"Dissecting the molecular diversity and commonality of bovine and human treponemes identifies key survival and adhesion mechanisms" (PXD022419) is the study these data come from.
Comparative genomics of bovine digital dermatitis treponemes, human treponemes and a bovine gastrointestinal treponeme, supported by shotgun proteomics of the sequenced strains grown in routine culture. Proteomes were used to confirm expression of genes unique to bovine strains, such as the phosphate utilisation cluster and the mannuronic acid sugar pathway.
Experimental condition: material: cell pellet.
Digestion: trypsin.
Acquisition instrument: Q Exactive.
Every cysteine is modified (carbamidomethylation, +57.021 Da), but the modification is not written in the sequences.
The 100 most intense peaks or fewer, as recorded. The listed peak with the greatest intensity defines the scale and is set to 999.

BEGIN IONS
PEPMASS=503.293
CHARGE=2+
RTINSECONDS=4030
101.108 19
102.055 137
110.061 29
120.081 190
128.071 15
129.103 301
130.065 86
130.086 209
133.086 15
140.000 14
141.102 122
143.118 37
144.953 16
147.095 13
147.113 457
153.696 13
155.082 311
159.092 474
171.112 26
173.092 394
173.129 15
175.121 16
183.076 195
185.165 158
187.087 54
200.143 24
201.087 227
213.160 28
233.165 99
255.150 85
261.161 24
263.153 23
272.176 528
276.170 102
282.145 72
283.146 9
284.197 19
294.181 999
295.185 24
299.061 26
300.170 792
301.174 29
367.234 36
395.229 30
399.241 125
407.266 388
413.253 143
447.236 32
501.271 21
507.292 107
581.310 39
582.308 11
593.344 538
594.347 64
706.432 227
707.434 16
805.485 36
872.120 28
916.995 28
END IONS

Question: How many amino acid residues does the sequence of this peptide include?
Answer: Number of residues: 8.

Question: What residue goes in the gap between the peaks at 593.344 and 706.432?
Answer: A gap of 113.088 fits leucine or isoleucine (L/I), residue mass 113.084.

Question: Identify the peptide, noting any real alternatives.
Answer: EAVIWLFK
Match confidence: secure

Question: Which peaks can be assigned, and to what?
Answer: 101.11 K immonium, 102.06 a1, 120.08 F immonium, 129.10 y1-H2O, 130.09 y1-NH3, 143.12 internal AV-CO, 147.11 y1, 159.09 W immonium, 171.11 internal AV, 173.09 a2, 183.08 b2-H2O, 185.17 internal VI-CO, 201.09 b2, 213.16 internal VI, 233.17 internal LF-CO, 261.16 internal LF, 272.18 internal IW-CO, 276.17 y2-H2O, 282.15 b3-H2O, 283.15 b3-H2O M+1, 284.20 internal AVI, 294.18 y2, 295.19 y2 M+1, 300.17 internal IW, 301.17 internal IW M+1, 395.23 b4-H2O, 399.24 internal VIW, 407.27 y3, 413.25 internal IWL, 447.24 internal WLF, 581.31 b5-H2O, 582.31 b5-H2O M+1, 593.34 y4, 594.35 y4 M+1, 706.43 y5, 707.43 y5 M+1

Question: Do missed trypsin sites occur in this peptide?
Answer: There are none.